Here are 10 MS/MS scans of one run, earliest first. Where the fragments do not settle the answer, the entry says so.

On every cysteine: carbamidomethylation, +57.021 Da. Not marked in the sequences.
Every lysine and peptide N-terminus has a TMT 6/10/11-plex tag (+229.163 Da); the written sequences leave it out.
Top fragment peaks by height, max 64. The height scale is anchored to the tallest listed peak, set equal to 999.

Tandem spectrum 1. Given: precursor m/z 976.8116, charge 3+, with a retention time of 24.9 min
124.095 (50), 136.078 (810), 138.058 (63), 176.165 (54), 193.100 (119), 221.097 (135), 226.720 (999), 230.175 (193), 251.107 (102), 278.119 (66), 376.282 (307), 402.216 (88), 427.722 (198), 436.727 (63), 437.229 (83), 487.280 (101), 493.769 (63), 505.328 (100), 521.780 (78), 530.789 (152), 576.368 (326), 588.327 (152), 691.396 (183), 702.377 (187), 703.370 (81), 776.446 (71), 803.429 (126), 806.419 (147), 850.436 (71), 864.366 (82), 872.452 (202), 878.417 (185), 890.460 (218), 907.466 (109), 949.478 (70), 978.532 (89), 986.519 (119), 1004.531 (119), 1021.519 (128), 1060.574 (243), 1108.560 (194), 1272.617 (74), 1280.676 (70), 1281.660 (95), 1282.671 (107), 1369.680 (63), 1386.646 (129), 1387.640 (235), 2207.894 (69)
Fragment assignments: 376.282 -> y1 +K, 505.328 -> y2 +E, 576.368 -> y3 +A, 691.396 -> y4 +D, 806.419 -> y5 +D, 907.466 -> y6 +T, 1021.519 -> y7 +N, 1108.560 -> y8 +S, 1386.646 -> y10 +N(deam)Y, 487.280 -> b3 +DAA, 588.327 -> b4 +T, 702.377 -> b5 +N, 803.429 -> b6 +T, 890.460 -> b7 +S, 1060.574 -> b9 +LG, 1280.676 -> b11 +YG, 872.452 -> b7-H2O, 986.519 -> b8-NH3, 193.100 -> int(GY-CO), 221.097 -> int(GY), 251.107 -> int(YS), 278.119 -> int(GYG), 136.078 -> immonium Y, 230.175 -> tag ion, 703.370 -> b5+i, 1281.660 -> b11+i, 1282.671 -> b11+2i
Proposed sequence: DAATNTSLGYGYVN(deam)YSNTDDAEK
Conf.: 0.80
Runners-up: DAATNTSLGYGYVNYSNTDDAEK isolated at M+1 - 0.05
Neutral mass: 2927.413 Da

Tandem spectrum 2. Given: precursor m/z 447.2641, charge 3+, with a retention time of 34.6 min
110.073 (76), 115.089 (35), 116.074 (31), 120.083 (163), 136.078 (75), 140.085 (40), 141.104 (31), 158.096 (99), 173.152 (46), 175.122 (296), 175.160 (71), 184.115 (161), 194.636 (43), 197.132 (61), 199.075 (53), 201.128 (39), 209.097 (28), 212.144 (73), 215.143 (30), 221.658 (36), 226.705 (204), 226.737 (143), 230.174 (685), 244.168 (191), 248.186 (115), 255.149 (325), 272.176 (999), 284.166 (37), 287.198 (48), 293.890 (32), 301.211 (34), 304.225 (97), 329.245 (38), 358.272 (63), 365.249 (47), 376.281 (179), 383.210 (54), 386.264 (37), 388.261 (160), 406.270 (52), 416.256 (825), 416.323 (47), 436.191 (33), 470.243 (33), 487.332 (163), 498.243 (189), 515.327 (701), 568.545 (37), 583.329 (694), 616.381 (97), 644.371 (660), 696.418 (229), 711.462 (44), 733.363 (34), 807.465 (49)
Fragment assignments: 175.122 -> y1 +R, 272.176 -> y2 +P, 383.210 -> y3 +E(-h2o), 470.243 -> y4 +S, 583.329 -> y5 +L, 696.418 -> y6 +I, 416.256 -> b1 +W, 515.327 -> b2 +V, 644.371 -> b3 +E, 158.096 -> y1-NH3, 255.149 -> y2-NH3, 388.261 -> a1, 487.332 -> a2, 616.381 -> a3, 199.075 -> int(SE(-h2o)), 201.128 -> int(LS), 209.097 -> int(E(-h2o)P), 230.174 -> tag ion
Proposed sequence: WVEILSE(-h2o)PR
Conf.: 0.55
Runners-up: WVEILS(-h2o)EPR - 0.35
Neutral mass: 1338.770 Da

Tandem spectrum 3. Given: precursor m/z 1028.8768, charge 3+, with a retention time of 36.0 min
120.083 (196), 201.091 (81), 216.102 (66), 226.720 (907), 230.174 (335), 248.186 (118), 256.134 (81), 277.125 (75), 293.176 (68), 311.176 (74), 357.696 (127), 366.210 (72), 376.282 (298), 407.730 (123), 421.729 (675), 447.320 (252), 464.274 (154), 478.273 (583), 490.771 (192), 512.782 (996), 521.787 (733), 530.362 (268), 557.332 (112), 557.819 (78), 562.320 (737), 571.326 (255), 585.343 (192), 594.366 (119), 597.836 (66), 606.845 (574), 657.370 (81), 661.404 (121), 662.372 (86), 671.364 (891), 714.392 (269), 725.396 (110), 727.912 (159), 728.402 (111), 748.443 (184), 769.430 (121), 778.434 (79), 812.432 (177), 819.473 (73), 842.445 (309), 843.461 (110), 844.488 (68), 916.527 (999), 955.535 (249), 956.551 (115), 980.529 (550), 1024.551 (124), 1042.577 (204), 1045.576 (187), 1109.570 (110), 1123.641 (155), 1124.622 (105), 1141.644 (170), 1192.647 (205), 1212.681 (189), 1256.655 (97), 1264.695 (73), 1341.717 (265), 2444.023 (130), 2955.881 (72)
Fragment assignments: 376.282 -> y1 +K, 447.320 -> y2 +A, 594.366 -> y3 +M(ox), 725.396 -> y4 +M, 812.432 -> y5 +S, 980.529 -> y7 +PA, 490.771 -> y7(2+), 1109.570 -> y8 +E, 1256.655 -> y9 +F, 585.343 -> b3 +AFH, 293.176 -> b3(2+), 714.392 -> b4 +E, 357.696 -> b4(2+), 842.445 -> b5 +Q, 421.729 -> b5(2+), 955.535 -> b6 +L, 478.273 -> b6(2+), 1042.577 -> b7 +S, 521.787 -> b7(2+), 1141.644 -> b8 +V, 571.326 -> b8(2+), 1212.681 -> b9 +A, 606.845 -> b9(2+), 1341.717 -> b10 +E, 671.364 -> b10(2+), 727.912 -> b11(2+) +I, 778.434 -> b12(2+) +T, 530.362 -> y3-CH4SO, 661.404 -> y4-CH4SO, 748.443 -> y5-CH4SO, 819.473 -> y6-CH4SO, 916.527 -> y7-CH4SO, 1045.576 -> y8-CH4SO, 1192.647 -> y9-CH4SO, 1024.551 -> b7-H2O, 512.782 -> b7-H2O(2+), 1123.641 -> b8-H2O, 1124.622 -> b8-NH3, 562.320 -> b8-H2O(2+), 597.836 -> b9-H2O(2+), 662.372 -> b10-H2O(2+), 769.430 -> b12-H2O(2+), 201.091 -> int(AE), 216.102 -> int(TN), 256.134 -> int(PAS), 277.125 -> int(FE), 120.083 -> immonium F, 230.174 -> tag ion, 728.402 -> b11(2+)+i, 843.461 -> b5+i, 956.551 -> b6+i
Proposed sequence: AFHEQLSVAEITNSAFEPASMM(ox)AK isolated at M+1
Conf.: 0.90
Calculated mass: 3082.5509 Da | Matched intensity: 87% | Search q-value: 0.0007 | Neutral mass: 3083.609 Da (M+1 peak)

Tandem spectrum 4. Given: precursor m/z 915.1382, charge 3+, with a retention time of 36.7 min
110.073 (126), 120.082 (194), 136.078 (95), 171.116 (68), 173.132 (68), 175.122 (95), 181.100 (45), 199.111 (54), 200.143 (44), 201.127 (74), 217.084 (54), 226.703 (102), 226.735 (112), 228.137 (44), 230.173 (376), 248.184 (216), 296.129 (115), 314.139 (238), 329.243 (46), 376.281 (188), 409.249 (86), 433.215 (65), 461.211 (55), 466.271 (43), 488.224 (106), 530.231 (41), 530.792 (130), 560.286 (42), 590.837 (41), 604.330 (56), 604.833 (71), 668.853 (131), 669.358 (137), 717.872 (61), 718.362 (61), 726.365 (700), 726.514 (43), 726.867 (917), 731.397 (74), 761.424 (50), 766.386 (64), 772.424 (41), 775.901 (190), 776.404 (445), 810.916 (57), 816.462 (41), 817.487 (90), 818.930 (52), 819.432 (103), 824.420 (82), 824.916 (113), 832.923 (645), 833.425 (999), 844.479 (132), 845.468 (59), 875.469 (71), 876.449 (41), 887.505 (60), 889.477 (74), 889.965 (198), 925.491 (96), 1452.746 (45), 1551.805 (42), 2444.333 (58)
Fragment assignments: 766.386 -> y7, 817.487 -> b3 +KDD, 409.249 -> b3(2+), 604.833 -> b6(2+) +N(deam)EF, 669.358 -> b7(2+) +E, 1452.746 -> b8 +D, 726.867 -> b8(2+), 1551.805 -> b9 +V, 776.404 -> b9(2+), 833.425 -> b10(2+) +N, 889.965 -> b11(2+) +I, 925.491 -> b12(2+) +A, 201.127 -> y2-H2O, 876.449 -> y8-H2O, 717.872 -> b8-H2O(2+), 718.362 -> b8-NH3(2+), 824.420 -> b10-H2O(2+), 824.916 -> b10-NH3(2+), 171.116 -> int(PT-CO), 181.100 -> int(PT-H2O), 199.111 -> int(PT), 200.143 -> int(NI-CO), 217.084 -> int(TD), 228.137 -> int(NI), 296.129 -> int(PTD-H2O), 314.139 -> int(PTD), 461.211 -> int(PTDF), 120.082 -> immonium F, 230.173 -> tag ion
Proposed sequence: KDDN(deam)EFEDVNIAQPTDFSLS
Conf.: 0.15
Runners-up: KDDNEFEDVN(deam)IAQPTDFSLS - 0.10
Neutral mass: 2742.393 Da

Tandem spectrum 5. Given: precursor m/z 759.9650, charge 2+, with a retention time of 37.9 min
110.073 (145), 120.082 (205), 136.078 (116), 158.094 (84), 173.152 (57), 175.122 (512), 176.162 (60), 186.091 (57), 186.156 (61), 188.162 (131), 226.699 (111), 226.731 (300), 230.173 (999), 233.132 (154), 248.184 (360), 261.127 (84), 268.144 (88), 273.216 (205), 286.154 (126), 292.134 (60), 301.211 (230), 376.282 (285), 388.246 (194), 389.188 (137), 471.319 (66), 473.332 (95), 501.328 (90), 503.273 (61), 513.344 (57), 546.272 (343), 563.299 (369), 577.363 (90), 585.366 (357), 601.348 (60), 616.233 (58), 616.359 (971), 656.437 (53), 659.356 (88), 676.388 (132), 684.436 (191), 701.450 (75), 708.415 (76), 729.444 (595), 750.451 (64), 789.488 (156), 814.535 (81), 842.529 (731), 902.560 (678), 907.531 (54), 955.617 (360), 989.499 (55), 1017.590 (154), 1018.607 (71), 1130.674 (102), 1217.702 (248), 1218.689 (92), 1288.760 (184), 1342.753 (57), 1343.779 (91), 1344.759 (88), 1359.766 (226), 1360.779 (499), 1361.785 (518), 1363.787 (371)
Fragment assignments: 175.122 -> y1 +R, 563.299 -> y4 +PYQ, 676.388 -> y5 +L, 902.560 -> y7 +IL, 1017.590 -> y8 +D, 1130.674 -> y9 +L, 1217.702 -> y10 +S, 301.211 -> b1 +A, 388.246 -> b2 +S, 501.328 -> b3 +L, 616.359 -> b4 +D, 729.444 -> b5 +I, 842.529 -> b6 +L, 955.617 -> b7 +L, 158.094 -> y1-NH3, 286.154 -> y2-NH3, 546.272 -> y4-NH3, 659.356 -> y5-NH3, 273.216 -> a1, 473.332 -> a3, 701.450 -> a5, 814.535 -> a6, 750.451 -> precursor-H2O(2+), 233.132 -> int(PY-CO), 261.127 -> int(PY), 292.134 -> int(YQ), 389.188 -> int(PYQ), 136.078 -> immonium Y, 230.173 -> tag ion, 1018.607 -> y8+i, 1218.689 -> y10+i
Proposed sequence: ASLDILLPYQR isolated at M+1
Conf.: 0.99
Calculated mass: 1516.8816 Da | Matched intensity: 61% | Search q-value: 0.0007 | Neutral mass: 1517.915 Da (M+1 peak)

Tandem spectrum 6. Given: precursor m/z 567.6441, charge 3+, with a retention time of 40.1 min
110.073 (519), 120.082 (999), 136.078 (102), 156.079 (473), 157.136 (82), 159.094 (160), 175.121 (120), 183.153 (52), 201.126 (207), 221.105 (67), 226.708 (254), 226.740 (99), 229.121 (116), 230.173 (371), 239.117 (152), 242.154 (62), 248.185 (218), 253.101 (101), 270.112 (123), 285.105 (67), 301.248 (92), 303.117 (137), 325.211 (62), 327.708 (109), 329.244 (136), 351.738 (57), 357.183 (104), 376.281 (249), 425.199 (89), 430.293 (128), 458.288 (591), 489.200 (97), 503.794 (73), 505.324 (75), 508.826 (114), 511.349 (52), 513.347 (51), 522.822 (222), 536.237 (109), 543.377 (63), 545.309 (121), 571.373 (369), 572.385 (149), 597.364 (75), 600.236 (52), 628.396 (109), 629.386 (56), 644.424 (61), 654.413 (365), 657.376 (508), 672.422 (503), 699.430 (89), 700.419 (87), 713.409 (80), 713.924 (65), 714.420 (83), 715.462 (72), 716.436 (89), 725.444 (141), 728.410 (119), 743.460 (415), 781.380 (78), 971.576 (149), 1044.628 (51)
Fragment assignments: 156.079 -> y1 +H, 303.117 -> y2 +M(ox), 489.200 -> y3 +W, 329.244 -> b1 +V, 458.288 -> b2 +E, 571.373 -> b3 +L, 672.422 -> b4 +T, 743.460 -> b5 +A, 971.576 -> b7 +ID, 239.117 -> y2-CH4SO, 285.105 -> y2-H2O, 425.199 -> y3-CH4SO, 600.236 -> y4-NH3, 781.380 -> y6-CH4SO, 654.413 -> b4-H2O, 725.444 -> b5-H2O, 301.248 -> a1, 430.293 -> a2, 543.377 -> a3, 644.424 -> a4, 715.462 -> a5, 201.126 -> int(ID-CO), 229.121 -> int(ID), 242.154 -> int(LQ), 357.183 -> int(DLQ), 110.073 -> immonium H, 159.094 -> immonium W, 230.173 -> tag ion, 572.385 -> b3+i
Proposed sequence: VELTAIDLQWM(ox)H
Conf.: 0.99
Calculated mass: 1699.8806 Da | Matched intensity: 55% | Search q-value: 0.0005 | Protein's organism: Arabidopsis thaliana | Neutral mass: 1699.910 Da

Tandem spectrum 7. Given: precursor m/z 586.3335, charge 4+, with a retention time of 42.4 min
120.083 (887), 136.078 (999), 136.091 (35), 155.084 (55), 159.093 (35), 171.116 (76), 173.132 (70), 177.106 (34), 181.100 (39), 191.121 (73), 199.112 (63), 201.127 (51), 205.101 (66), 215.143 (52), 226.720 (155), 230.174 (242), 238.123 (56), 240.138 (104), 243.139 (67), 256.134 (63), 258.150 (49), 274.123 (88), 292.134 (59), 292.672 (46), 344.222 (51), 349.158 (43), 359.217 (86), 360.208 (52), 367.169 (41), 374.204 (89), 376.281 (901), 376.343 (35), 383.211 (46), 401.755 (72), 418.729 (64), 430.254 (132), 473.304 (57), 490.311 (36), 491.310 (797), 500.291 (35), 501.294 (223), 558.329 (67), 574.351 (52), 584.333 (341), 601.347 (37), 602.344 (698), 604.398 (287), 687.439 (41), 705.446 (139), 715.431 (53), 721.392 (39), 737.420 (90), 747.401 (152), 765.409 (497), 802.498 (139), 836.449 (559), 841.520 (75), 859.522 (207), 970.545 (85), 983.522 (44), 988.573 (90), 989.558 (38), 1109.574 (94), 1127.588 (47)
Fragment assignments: 376.281 -> y1 +K, 491.310 -> y2 +D, 604.398 -> y3 +I, 705.446 -> y4 +T, 802.498 -> y5 +P, 401.755 -> y5(2+), 859.522 -> y6 +G, 988.573 -> y7 +E, 359.217 -> b1 +E, 430.254 -> b2 +A, 501.294 -> b3 +A, 602.344 -> b4 +T, 765.409 -> b5 +Y, 836.449 -> b6 +A, 983.522 -> b7 +F, 1127.588 -> b9 +GS, 687.439 -> y4-H2O, 344.222 -> y4-H2O(2+), 841.520 -> y6-H2O, 970.545 -> y7-H2O, 584.333 -> b4-H2O, 747.401 -> b5-H2O, 1109.574 -> b9-H2O, 473.304 -> a3, 574.351 -> a4, 737.420 -> a5, 155.084 -> int(GP), 171.116 -> int(PT-CO), 173.132 -> int(SI-CO), 177.106 -> int(FG-CO), 181.100 -> int(PT-H2O), 199.112 -> int(PT), 201.127 -> int(SI), 205.101 -> int(FG), 215.143 -> int(TI), 238.123 -> int(GPT-H2O), 240.138 -> int(GSI-H2O), 243.139 -> int(LE), 256.134 -> int(GPT), 258.150 -> int(GSI), 274.123 -> int(FGS-H2O), 292.134 -> int(FGS), 120.083 -> immonium F, 136.078 -> immonium Y, 230.174 -> tag ion
Proposed sequence: EAATYAFGSILEGPTIDK isolated at M+1
Conf.: 0.99
Calculated mass: 2340.2619 Da | Matched intensity: 90% | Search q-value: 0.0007 | Neutral mass: 2341.305 Da (M+1 peak)

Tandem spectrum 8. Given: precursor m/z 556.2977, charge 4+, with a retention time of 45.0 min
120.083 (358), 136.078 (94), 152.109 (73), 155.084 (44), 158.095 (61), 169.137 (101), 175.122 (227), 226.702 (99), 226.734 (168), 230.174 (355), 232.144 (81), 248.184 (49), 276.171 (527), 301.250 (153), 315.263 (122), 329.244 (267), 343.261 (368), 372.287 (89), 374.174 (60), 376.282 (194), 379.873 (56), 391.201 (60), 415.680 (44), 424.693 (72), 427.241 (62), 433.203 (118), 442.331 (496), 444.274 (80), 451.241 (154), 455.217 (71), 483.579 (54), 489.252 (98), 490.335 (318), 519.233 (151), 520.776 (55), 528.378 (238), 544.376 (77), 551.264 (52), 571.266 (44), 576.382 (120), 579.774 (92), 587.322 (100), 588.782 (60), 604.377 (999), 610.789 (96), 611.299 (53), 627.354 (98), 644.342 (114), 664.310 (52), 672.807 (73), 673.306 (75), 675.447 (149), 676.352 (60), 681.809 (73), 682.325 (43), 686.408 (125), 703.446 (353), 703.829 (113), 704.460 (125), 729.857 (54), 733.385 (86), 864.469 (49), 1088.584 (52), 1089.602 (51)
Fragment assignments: 175.122 -> y1 +R, 276.171 -> y2 +T, 391.201 -> y3 +D, 587.322 -> y5 +PV, 644.342 -> y6 +G, 610.789 -> y11(2+), 703.829 -> y13(2+) +GE, 343.261 -> b1 +I, 490.335 -> b2 +F, 604.377 -> b3 +N, 703.446 -> b4 +V, 158.095 -> y1-NH3, 374.174 -> y3-NH3, 427.241 -> y8-H2O(2+), 315.263 -> a1, 576.382 -> a3, 675.447 -> a4, 155.084 -> int(GP), 120.083 -> immonium F, 230.174 -> tag ion, 611.299 -> y11(2+)+i, 704.460 -> b4+i
Proposed sequence: IFNVLGEPVDNLGPVDTR + a calcium ion in place of two protons (+37.947 Da) (site open)
Conf.: 0.90
Protein's organism: Arabidopsis thaliana | Neutral mass: 2221.162 Da

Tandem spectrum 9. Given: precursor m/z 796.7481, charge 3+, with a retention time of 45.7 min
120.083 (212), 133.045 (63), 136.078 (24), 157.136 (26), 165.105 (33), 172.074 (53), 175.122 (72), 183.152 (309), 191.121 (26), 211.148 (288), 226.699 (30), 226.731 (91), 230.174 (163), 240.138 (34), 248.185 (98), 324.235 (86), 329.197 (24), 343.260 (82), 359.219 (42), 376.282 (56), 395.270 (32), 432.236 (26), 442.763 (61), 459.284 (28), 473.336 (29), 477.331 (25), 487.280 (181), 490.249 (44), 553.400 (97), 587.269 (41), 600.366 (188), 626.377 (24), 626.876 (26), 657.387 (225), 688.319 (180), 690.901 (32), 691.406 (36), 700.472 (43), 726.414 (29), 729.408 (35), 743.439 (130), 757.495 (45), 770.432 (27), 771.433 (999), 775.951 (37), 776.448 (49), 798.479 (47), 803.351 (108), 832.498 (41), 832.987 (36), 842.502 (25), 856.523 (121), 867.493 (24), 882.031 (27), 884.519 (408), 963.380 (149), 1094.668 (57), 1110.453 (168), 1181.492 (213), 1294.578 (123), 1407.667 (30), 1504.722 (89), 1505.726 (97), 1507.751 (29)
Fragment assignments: 175.122 -> y1 +R, 490.249 -> y4 +SPM, 587.269 -> y5 +D(-h2o), 688.319 -> y6 +T, 803.351 -> y7 +D, 963.380 -> y8 +C, 1110.453 -> y9 +F, 1181.492 -> y10 +A, 1294.578 -> y11 +I, 1407.667 -> y12 +I, 1504.722 -> y13 +P, 359.219 -> b1 +E, 487.280 -> b3 +GA, 600.366 -> b4 +L, 657.387 -> b5 +G, 771.433 -> b6 +N, 884.519 -> b7 +I, 1094.668 -> b9 +PI, 867.493 -> b7-NH3, 459.284 -> a3, 743.439 -> a6, 856.523 -> a7, 172.074 -> int(GN), 183.152 -> int(IP-CO), 211.148 -> int(IP), 324.235 -> int(IPI), 395.270 -> int(PIIA), 120.083 -> immonium F, 133.045 -> immonium C(cam), 230.174 -> tag ion, 1505.726 -> y13+i
Proposed sequence: EGALGNIPIIAFCDTD(-h2o)SPMR
Conf.: 0.65
Runners-up: EGALGNIPIIAFCDT(-h2o)DSPMR - 0.25
Neutral mass: 2387.222 Da

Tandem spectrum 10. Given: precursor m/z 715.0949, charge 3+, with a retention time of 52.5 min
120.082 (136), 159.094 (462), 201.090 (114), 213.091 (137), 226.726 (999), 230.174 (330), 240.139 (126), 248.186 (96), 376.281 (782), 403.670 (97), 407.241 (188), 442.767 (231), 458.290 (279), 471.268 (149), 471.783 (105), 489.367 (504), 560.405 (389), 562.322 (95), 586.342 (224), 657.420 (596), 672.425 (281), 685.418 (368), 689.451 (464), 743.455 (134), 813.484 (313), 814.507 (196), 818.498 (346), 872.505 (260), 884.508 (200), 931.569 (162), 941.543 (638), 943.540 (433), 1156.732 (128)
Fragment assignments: 376.281 -> y1 +K, 489.367 -> y2 +L, 560.405 -> y3 +A, 689.451 -> y4 +E, 818.498 -> y5 +E, 931.569 -> y6 +L, 458.290 -> b2 +LN(deam), 586.342 -> b3 +Q, 685.418 -> b4 +V, 813.484 -> b5 +Q, 884.508 -> b6 +A, 941.543 -> b7 +G, 672.425 -> y4-NH3, 657.420 -> a4, 201.090 -> int(EA), 230.174 -> tag ion
Proposed sequence: LN(deam)QVQAGLSALEEALK
Conf.: 0.95
Calculated mass: 2142.2302 Da | Matched intensity: 60% | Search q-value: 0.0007 | Neutral mass: 2142.263 Da

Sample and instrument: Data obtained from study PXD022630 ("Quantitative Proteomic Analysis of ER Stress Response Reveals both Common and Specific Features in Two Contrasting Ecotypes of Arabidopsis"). Taxonomy: Arabidopsis thaliana. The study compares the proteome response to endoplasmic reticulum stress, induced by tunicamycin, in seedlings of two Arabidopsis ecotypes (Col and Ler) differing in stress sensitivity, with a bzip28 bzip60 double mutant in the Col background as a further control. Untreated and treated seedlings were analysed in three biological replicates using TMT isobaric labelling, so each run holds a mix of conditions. Recorded for this sample: material: whole seedlings. Digested with trypsin. Mass spectrometer Q Exactive, fragmentation HCD.